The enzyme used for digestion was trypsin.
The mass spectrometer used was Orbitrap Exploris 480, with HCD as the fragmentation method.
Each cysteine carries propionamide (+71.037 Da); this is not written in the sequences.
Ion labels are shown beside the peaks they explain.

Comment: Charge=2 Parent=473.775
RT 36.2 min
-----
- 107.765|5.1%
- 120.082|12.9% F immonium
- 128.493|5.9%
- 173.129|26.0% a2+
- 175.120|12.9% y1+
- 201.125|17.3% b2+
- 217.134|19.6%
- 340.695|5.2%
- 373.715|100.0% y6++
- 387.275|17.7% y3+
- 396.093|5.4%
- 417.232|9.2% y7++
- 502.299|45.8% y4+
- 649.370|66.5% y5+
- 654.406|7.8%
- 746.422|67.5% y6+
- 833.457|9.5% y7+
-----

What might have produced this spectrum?
LSPFDVLR (high, 99%)

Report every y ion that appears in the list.
y1, y3, y4, y5, y6 and y7.

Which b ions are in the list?
b2.

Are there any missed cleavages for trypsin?
None.

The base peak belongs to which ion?
The ion at m/z 373.715 is y6++, corresponding to the last 6 residues (PFDVLR), charge 2+.